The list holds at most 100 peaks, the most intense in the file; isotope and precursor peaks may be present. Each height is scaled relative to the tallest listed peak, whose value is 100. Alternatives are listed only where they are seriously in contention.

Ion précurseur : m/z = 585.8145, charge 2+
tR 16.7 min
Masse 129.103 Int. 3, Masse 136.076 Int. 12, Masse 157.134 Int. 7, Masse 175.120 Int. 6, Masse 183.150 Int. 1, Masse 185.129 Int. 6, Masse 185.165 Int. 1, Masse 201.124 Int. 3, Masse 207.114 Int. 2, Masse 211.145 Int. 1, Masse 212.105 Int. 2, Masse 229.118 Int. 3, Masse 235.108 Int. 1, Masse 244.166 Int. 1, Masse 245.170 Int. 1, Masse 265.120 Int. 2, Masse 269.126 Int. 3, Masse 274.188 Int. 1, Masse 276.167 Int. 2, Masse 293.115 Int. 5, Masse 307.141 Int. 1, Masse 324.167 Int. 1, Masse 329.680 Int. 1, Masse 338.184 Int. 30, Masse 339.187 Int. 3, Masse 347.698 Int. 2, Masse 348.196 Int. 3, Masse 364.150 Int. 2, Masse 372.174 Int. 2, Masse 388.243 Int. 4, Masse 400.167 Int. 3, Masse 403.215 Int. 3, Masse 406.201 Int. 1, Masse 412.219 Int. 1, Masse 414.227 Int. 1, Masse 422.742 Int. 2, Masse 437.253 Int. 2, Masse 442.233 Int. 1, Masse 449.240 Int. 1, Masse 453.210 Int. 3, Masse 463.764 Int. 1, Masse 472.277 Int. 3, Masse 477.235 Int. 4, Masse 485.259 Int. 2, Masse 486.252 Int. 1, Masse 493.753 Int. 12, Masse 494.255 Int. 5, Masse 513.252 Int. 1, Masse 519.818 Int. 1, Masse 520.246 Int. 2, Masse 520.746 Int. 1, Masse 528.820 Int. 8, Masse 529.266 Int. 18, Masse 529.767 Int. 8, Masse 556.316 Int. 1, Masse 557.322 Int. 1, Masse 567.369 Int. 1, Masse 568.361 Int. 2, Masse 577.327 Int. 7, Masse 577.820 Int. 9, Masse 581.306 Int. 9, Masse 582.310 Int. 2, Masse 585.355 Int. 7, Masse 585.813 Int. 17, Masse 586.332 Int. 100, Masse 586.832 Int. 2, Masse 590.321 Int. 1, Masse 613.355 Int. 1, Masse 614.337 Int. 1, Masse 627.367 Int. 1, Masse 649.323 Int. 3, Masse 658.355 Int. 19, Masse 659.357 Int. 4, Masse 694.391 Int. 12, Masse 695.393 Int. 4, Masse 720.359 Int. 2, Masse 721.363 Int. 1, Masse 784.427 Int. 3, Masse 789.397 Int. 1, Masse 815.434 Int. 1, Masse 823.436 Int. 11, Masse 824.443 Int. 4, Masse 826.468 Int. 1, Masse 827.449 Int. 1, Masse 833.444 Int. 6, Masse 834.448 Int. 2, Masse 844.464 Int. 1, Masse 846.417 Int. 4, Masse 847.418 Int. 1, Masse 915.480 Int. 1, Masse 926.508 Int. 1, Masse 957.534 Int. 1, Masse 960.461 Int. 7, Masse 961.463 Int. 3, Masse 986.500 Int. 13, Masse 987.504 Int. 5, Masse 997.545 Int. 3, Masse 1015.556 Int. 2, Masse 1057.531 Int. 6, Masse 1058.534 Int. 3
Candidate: LAYEIKDYR
Certainty: 0.99
Mods: none; Theoretical neutral mass: 1169.6081 Da; Intensity explained: 48%; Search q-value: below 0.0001; Measured neutral mass: 1169.614 Da; Stretches of unproven order: none
Assignments: y1 at 175.120 | y2 at 338.184 | y3 at 453.210 | y4 at 581.306 | y5 at 694.391 | y5²⁺ at 347.698 | y6 at 823.436 | y6²⁺ at 412.219 | y7 at 986.500 | y7²⁺ at 493.753 | y8 at 1057.531 | y8²⁺ at 529.266 | b2 at 185.129 | b3 at 348.196 | b4 at 477.235 | b5 at 590.321 | b7 at 833.444 | y6-H2O²⁺ at 403.215 | b7-H2O at 815.434 | a2 at 157.134 | a4 at 449.240 | precursor²⁺ at 585.813 | int AY-CO at 207.114 | int AY at 235.108 | int YE-CO at 265.120 | int YE at 293.115 | int AYE at 364.150 | int YEI at 406.201 | imm. Y at 136.076 | y2 13C at 339.187 | y7²⁺ 13C at 494.255 | y8²⁺ 13C at 529.767 | y4 13C at 582.310 | y5 13C at 695.393 | y6 13C at 824.443 | b7 13C at 834.448 | y7 13C at 987.504 | y8 13C at 1058.534
Probably mixed in: IPNGMPGVETR/2 at m/z 585.80, with b2 at 211.145 | y2 at 276.167 | b5 at 513.252 | y6 at 658.355 | y7 at 789.397 | y8 at 846.417 | y9 at 960.461

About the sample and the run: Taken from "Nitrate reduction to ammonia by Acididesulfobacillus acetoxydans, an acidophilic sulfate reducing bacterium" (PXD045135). The sample analysed here came from Acididesulfobacillus acetoxydans. Sample details: strain: DSM 29876; material: cells; medium: anoxic basal medium with glycerol and yeast extract; time: mid-exponential phase; treatment: nitrate as electron acceptor (20 mM nitrate). Digestion: trypsin. Fragmentation: HCD; instrument: Orbitrap Exploris 480.